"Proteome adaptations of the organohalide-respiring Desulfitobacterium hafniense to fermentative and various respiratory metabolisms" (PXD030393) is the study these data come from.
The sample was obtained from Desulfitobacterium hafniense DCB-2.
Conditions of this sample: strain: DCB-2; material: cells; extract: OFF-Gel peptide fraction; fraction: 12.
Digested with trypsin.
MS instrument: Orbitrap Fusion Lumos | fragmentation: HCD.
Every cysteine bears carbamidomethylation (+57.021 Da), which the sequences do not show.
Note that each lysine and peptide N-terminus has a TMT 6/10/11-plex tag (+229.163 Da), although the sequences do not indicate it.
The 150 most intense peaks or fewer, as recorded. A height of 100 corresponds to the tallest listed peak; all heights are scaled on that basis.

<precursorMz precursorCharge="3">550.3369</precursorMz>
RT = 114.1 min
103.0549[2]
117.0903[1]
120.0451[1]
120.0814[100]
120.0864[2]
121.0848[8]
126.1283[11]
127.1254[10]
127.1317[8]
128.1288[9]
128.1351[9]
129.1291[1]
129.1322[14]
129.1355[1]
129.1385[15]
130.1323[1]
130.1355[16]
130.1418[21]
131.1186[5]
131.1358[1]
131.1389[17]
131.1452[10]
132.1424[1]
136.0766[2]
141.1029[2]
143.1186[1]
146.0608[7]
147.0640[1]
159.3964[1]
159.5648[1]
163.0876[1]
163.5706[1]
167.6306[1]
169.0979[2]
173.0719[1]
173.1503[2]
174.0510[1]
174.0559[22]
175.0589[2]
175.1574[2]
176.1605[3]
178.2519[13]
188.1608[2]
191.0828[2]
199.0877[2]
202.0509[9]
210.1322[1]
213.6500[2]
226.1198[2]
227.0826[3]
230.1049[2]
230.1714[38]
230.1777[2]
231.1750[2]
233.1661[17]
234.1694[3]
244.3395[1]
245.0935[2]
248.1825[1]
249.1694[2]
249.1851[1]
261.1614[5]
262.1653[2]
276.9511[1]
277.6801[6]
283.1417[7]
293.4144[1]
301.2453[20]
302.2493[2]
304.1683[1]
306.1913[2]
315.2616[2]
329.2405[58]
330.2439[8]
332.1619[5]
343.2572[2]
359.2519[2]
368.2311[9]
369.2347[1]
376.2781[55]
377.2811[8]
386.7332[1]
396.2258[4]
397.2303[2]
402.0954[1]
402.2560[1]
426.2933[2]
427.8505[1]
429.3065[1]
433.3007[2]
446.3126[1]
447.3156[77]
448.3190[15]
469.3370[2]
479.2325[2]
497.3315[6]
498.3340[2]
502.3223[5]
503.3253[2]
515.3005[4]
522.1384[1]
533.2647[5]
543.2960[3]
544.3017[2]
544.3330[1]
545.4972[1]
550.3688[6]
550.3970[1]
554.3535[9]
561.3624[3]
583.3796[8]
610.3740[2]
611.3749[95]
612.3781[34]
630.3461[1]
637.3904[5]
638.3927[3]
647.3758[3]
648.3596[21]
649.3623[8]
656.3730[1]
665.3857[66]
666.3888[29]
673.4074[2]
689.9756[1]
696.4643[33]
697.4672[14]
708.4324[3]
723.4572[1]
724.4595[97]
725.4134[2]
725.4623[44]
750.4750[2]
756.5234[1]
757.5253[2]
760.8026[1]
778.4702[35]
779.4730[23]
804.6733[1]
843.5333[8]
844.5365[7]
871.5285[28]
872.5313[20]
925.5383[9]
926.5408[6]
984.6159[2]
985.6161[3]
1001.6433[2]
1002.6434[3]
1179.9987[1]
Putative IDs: {"VPAGGLFLW(+31.99)AK": 0.90}
Molecular formula: C74[13C]8H127N15[15N]2O18
Precursor error: +8.2 ppm
Intensity explained: 86%
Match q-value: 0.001
Residues whose order the peaks leave open: none
Labelled peaks: 376.2781: y(1), 447.3156: y(2), 665.3857: y(3), 778.4702: y(4), 925.5383: y(5), 329.2405: b(1), 426.2933: b(2), 497.3315: b(3), 554.3535: b(4), 611.3749: b(5), 724.4595: b(6), 871.5285: b(7), 984.6159: b(8), 359.2519: y(1)-NH3, 429.3065: y(2)-H2O, 647.3758: y(3)-H2O, 648.3596: y(3)-NH3, 301.2453: a(1), 469.3370: a(3), 583.3796: a(5), 696.4643: a(6), 843.5333: a(7), 544.3330: p-H2O+++, 141.1029: PA-CO internal, 169.0979: PA internal, 226.1198: PAG internal, 233.1661: LF-CO internal, 261.1614: LF internal, 283.1417: PAGG internal, 304.1683: LW(+31.99)-CO internal, 332.1619: LW(+31.99) internal, 396.2258: PAGGL internal, 479.2325: FLW(+31.99) internal, 543.2960: PAGGLF internal, 120.0814: imm. F, 230.1714: tag ion, 126.1283: reporter ion, 127.1254: reporter ion, 127.1317: reporter ion, 128.1288: reporter ion, 128.1351: reporter ion, 129.1291: reporter ion, 129.1322: reporter ion, 129.1355: reporter ion, 129.1385: reporter ion, 130.1323: reporter ion, 130.1355: reporter ion, 130.1418: reporter ion, 131.1358: reporter ion, 131.1389: reporter ion, 131.1452: reporter ion, 121.0848: imm. F 13C, 132.1424: reporter ion 13C, 231.1750: tag ion 13C, 234.1694: LF-CO internal 13C, 262.1653: LF internal 13C, 302.2493: a(1) 13C, 330.2439: b(1) 13C, 377.2811: y(1) 13C, 397.2303: PAGGL internal 13C, 448.3190: y(2) 13C, 498.3340: b(3) 13C, 544.3017: PAGGLF internal 13C, 612.3781: b(5) 13C, 649.3623: y(3)-NH3 13C, 666.3888: y(3) 13C, 697.4672: a(6) 13C, 725.4623: b(6) 13C, 779.4730: y(4) 13C, 844.5365: a(7) 13C, 872.5313: b(7) 13C, 926.5408: y(5) 13C, 985.6161: b(8) 13C